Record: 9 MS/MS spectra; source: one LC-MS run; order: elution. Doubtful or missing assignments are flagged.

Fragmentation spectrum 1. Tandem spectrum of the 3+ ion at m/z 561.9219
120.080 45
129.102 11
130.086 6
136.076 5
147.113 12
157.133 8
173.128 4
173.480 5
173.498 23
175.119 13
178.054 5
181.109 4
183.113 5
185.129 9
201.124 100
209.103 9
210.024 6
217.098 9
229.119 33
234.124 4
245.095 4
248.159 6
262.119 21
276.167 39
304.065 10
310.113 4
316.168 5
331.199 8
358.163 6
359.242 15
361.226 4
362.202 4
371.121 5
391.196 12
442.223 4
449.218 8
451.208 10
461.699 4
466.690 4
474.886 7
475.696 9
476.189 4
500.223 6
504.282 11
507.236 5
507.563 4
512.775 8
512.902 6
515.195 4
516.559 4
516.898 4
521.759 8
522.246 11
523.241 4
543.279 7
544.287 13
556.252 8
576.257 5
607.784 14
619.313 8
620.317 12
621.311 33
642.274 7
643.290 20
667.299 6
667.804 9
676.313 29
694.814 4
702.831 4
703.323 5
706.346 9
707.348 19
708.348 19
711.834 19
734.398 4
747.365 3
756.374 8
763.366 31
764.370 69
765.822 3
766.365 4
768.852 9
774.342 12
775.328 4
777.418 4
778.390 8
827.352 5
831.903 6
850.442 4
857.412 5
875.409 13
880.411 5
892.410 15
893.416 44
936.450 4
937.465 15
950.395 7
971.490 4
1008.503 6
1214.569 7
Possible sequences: none found

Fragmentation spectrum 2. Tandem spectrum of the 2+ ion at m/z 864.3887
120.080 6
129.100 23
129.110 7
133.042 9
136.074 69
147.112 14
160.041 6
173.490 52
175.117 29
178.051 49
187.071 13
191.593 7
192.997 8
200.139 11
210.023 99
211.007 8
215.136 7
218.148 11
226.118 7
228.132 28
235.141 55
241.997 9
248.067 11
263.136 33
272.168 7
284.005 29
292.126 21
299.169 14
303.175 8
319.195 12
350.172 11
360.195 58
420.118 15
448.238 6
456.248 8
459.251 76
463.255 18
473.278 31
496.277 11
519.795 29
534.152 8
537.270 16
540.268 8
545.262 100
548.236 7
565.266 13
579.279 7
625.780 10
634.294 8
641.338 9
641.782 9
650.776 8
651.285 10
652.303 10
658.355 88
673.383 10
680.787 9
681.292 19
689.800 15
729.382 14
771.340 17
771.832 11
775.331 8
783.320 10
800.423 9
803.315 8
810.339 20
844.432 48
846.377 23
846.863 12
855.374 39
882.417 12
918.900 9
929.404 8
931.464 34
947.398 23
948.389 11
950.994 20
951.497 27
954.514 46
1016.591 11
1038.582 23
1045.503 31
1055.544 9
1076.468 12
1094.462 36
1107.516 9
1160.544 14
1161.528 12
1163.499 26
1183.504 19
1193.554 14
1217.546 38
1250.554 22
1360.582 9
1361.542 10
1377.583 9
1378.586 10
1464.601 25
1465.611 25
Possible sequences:
#1 VYSC[Carbamidomethyl]GDNSWGQLGQR at M+1	0.99
Mods: carbamidomethylation on C4 | Chemical formula: C72H107N23O25S | Matched intensity: 32% | Protein: E3 ISG15--protein ligase Herc6 (Herc6, F2Z461) | Residues whose order the peaks leave open: V1-Y2, G5-D6, G10-Q11
Labelled peaks: 175.117 = y1; 303.175 = y2; 360.195 = y3; 473.278 = y4; 658.355 = y6; 844.432 = y7; 931.464 = y8; 1045.503 = y9; 1217.546 = y11; 1377.583 = y12; 1464.601 = y13; 263.136 = b2; 350.172 = b3; 456.248 = y4-NH3; 680.787 = y12-NH3²⁺; 235.141 = a2; 299.169 = GQL internal; 133.042 = imm. C(cam); 136.074 = imm. Y; 681.292 = y12-NH3²⁺+i; 1378.586 = y12+i; 1465.611 = y13+i

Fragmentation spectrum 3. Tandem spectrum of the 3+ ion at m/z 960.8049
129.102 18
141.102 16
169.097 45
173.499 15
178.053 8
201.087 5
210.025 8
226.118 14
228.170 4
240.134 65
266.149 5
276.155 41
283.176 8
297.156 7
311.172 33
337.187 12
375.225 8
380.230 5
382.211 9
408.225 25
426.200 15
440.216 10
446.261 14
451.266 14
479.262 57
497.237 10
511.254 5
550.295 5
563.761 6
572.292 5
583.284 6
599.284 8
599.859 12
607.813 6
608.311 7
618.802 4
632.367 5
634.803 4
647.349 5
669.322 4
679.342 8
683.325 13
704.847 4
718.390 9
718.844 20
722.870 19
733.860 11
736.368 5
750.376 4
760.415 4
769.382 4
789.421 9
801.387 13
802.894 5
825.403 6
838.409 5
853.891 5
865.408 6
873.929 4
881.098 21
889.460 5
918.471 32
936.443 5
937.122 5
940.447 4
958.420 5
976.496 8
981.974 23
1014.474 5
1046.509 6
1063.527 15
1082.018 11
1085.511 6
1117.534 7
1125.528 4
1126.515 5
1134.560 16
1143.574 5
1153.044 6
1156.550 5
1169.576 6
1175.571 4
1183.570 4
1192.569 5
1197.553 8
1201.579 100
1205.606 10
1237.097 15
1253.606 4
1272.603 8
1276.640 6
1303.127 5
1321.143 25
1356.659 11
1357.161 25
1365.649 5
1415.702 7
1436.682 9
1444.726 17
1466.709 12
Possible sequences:
#1 APAPAAPAAAEPQAEAPAAAASSEQSVAVKE + a sodium ion in place of a proton (+21.982 Da) (site open)	0.90
Protein: Brain acid soluble protein 1 (Basp1, Q91XV3)
Labelled peaks: 276.155 = y2; 375.225 = y3; 446.261 = y4; 632.367 = y6; 760.415 = y7; 889.460 = y8; 976.496 = y9; 1063.527 = y10; 1134.560 = y11; 1205.606 = y12; 1276.640 = y13; 1444.726 = y15; 722.870 = y15²⁺; 981.974 = y20²⁺; 1082.018 = y22²⁺; 1117.534 = y23²⁺; 1153.044 = y24²⁺; 1201.579 = y25²⁺; 1237.097 = y26²⁺; 1272.603 = y27²⁺; 1321.143 = y28²⁺; 881.098 = y28³⁺; 1356.659 = y29²⁺; 937.122 = y30³⁺; 169.097 = b2; 240.134 = b3; 337.187 = b4; 408.225 = b5; 479.262 = b6; 647.349 = b8; 718.390 = b9; 789.421 = b10; 918.471 = b11; 1143.574 = b13; 1365.649 = b15; 1436.682 = b16; 1192.569 = y25-H2O²⁺; 141.102 = a2; 380.230 = a5; 451.266 = a6; 201.087 = AE internal; 226.118 = PQ internal; 228.170 = VK internal; 266.149 = PAP internal; 297.156 = PQA internal; 311.172 = APAA internal; 382.211 = PAAAA internal; 426.200 = AEPQ internal; 440.216 = PAAAE internal; 1357.161 = y29²⁺+i

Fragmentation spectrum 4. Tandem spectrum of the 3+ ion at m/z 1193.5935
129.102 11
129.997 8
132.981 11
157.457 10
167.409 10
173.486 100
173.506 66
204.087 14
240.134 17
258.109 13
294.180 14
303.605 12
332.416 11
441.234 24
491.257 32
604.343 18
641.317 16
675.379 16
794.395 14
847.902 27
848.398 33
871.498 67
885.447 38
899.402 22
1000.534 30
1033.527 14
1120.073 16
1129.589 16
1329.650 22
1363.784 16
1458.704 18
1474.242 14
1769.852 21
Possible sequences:
#1 EKPGGPGETVVEQQEEIPTLEAEEEPVALSTGAR at M+2	0.90
Mods: none | Chemical formula: C152H246N40O59 | Matched intensity: 52% | Protein: Protein mono-ADP-ribosyltransferase PARP10 (Parp10, Q8CIE4) | Residues whose order the peaks leave open: E1-E16, P18-L20, A22-E23, P26-V27, S30-R34
Labelled peaks: 491.257 = y5; 604.343 = y6; 675.379 = y7; 871.498 = y9; 1000.534 = y10; 1129.589 = y11; 1329.650 = y13; 1458.704 = y14; 885.447 = y17²⁺; 847.902 = b16²⁺; 240.134 = b2-H2O; 1033.527 = b11-H2O; 258.109 = EQ internal; 441.234 = EIPT internal; 641.317 = PTLEAE internal; 848.398 = b16²⁺+i

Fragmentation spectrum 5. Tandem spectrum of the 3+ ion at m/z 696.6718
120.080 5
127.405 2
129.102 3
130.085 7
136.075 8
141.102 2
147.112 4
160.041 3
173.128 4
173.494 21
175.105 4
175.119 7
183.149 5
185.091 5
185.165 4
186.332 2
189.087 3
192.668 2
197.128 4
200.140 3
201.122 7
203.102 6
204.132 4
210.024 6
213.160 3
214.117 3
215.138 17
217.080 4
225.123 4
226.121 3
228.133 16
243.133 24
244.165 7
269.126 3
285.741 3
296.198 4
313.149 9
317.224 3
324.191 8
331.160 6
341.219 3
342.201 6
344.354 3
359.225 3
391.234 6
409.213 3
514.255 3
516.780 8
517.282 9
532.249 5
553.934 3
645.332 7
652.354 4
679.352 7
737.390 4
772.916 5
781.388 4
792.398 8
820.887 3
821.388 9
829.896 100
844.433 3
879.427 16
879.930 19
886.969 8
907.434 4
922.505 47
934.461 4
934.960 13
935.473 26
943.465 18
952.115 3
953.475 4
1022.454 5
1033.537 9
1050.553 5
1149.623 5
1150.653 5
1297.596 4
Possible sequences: none found

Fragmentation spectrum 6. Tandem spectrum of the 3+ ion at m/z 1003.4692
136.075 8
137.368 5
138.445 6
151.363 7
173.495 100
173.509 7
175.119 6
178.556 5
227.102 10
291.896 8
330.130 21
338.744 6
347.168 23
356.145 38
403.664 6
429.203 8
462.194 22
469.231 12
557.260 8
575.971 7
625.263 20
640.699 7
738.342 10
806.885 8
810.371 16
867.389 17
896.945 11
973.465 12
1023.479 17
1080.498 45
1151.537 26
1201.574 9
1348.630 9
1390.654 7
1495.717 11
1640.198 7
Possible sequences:
#1 DVDVQIDQEAYLPEEIAGGVEIYN[Deamidated]GDR	0.99
Mods: deamidation on N24 | Chemical formula: C130H198N32O50 | Matched intensity: 56% | Protein: V-type proton ATPase subunit E 1 (Atp6v1e1, P50518) | Residues whose order the peaks leave open: D1-D3, I6-L12, P13-I16, G19-V20, G25-D26
Labelled peaks: 175.119 = y1; 347.168 = y3; 462.194 = y4; 625.263 = y5; 738.342 = y6; 867.389 = y7; 1023.479 = y9; 1080.498 = y10; 1151.537 = y11; 810.371 = y15²⁺; 330.130 = b3; 429.203 = b4; 557.260 = b5; 227.102 = PE internal; 356.145 = PEE internal; 469.231 = LPEE internal; 136.075 = imm. Y

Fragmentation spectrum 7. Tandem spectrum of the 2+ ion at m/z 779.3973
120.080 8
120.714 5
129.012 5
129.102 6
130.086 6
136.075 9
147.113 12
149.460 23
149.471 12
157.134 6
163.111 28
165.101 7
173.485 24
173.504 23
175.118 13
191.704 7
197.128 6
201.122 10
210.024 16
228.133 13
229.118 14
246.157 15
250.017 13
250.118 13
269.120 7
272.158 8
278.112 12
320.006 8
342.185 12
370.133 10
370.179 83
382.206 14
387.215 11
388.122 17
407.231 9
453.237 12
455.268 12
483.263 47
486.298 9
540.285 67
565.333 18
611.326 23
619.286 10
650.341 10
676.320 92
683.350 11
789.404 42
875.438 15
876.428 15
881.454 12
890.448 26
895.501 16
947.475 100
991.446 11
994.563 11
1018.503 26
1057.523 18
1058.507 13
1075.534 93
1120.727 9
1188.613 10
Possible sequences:
#1 C[Pyro-carbamidomethyl]LLLGAGTLGC[Carbamidomethyl]NVAR	0.70
Labelled peaks: 175.118 = y1; 246.157 = y2; 676.320 = y6; 789.404 = y7; 890.448 = y8; 947.475 = y9; 1018.503 = y10; 1075.534 = y11; 1188.613 = y12; 370.179 = b3; 483.263 = b4; 540.285 = b5; 611.326 = b6; 1057.523 = y11-H2O; 1058.507 = y11-NH3; 650.341 = b7-H2O; 342.185 = a3; 455.268 = a4; 272.158 = GTL internal

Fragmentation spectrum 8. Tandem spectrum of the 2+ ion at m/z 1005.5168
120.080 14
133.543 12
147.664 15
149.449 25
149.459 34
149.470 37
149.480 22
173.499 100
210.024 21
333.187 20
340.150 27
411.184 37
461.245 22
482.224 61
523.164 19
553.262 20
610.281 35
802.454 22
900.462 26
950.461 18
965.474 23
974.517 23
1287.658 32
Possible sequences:
#1 LN[Ammonia-loss]EAAAGLNQAATELVQASR	0.70
Labelled peaks: 333.187 = y3; 461.245 = y4; 802.454 = y7; 974.517 = y9; 1287.658 = y12; 900.462 = y18²⁺; 340.150 = b3; 411.184 = b4; 482.224 = b5; 553.262 = b6; 610.281 = b7; 965.474 = b10

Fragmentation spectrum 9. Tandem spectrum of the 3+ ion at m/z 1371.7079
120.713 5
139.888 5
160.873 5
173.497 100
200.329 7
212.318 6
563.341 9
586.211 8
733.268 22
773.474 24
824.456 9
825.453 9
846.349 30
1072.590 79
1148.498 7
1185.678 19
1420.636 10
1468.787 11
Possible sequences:
#1 NDESSAEIPVAQETVVSETEVVLATEVVLPSDPITTLTK at M+2	0.60
Labelled peaks: 563.341 = y5; 773.474 = y7; 1072.590 = y10; 1185.678 = y11; 733.268 = b7; 846.349 = b8; 586.211 = b6-H2O

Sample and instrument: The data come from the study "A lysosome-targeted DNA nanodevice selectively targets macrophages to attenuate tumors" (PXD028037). The sample analysed here came from Mus musculus. The sample was digested using trypsin. These are HCD spectra acquired on Orbitrap Fusion Lumos.